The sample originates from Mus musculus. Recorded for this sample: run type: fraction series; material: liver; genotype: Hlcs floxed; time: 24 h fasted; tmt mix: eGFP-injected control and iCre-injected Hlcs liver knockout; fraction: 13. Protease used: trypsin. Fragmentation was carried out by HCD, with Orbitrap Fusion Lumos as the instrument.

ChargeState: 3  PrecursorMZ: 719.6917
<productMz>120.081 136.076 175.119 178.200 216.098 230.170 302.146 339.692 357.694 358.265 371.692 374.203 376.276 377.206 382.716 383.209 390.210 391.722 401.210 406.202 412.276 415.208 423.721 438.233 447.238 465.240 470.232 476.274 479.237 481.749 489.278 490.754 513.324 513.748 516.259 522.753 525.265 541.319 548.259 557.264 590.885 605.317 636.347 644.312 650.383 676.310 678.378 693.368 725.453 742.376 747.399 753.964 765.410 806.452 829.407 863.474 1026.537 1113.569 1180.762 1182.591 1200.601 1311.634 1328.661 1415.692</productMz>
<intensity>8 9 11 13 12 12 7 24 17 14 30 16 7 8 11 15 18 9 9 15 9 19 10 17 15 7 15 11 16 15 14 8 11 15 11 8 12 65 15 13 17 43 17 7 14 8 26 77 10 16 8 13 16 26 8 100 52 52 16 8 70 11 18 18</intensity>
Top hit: (+229.16)-M(+15.99)VEHSQSSYGLGFVASGR [very high]
Modifications: a TMT 6/10/11-plex tag on the N-terminus and oxidation on M1
Theoretical neutral mass: 2156.0523 Da
Precursor mass error: +0.4 ppm
Backbone bonds with an ion: 15 of 17
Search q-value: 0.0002
Observed mass: 2156.053 Da
Residues the ladder does not order: A15-G17
Fragment assignments: y1 (175.119), y4 (390.210), y5 (489.278), y6 (636.347), y7 (693.368), y8 (806.452), y9 (863.474), y10 (1026.537), y11 (1113.569), y12 (1200.601), y13 (1328.661), y14 (1415.692), b1 (377.206), b2 (476.274), b3 (605.317), b4 (742.376), b4 2+ (371.692), b5 (829.407), b5 2+ (415.208), b6 2+ (479.237), b7 2+ (522.753), b10 2+ (676.310), y3-NH3 (302.146), y12-H2O (1182.591), y13-NH3 (1311.634), b2-CH4SO (412.276), b3-CH4SO (541.319), b4-CH4SO (678.378), b5-CH4SO (765.410), b5-H2O 2+ (406.202), b6-H2O 2+ (470.232), b7-H2O 2+ (513.748), b8-H2O 2+ (557.264), int(SQ) (216.098), immonium F (120.081), immonium Y (136.076), whole tag (230.170)